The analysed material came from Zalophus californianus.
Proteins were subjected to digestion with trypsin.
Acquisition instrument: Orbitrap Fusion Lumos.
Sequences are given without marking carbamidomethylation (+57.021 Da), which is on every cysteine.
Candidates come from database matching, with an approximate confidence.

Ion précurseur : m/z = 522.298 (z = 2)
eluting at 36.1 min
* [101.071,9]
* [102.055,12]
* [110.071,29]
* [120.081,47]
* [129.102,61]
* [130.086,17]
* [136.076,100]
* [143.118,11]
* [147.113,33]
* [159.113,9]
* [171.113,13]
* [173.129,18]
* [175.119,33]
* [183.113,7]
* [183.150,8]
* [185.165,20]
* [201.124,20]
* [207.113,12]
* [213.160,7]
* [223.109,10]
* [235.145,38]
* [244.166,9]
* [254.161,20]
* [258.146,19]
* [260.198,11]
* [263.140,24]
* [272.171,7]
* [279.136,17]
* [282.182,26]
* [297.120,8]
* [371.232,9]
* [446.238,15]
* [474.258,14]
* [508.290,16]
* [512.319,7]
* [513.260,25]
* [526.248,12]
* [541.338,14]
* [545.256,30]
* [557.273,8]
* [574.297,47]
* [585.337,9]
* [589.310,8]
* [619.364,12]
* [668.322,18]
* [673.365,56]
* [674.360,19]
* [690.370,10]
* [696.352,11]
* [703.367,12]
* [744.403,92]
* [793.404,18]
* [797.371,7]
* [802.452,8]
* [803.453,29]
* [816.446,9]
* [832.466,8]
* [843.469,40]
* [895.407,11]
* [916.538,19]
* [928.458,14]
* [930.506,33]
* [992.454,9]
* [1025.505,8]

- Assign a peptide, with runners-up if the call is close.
  - LSVAVQEAAR | 99%

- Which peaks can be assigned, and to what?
  175.12 (y1), 446.24 (y4), 574.30 (y5), 673.37 (y6), 744.40 (y7), 843.47 (y8), 930.51 (y9), 201.12 (b2), 371.23 (b4), 557.27 (y5-17), 279.14 (y5-17(2+)), 183.11 (b2-18), 282.18 (b3-18), 173.13 (a2), 258.15 (int SVA), 101.07 (immonium Q), 102.06 (immonium E)

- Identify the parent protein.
  Plectin (PLEC, A0A6J2E8Z3), residues 2439 to 2448.

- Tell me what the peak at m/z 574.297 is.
  For m/z 574.297, the assignment is y5: the last 5 residues (QEAAR), charge 1+.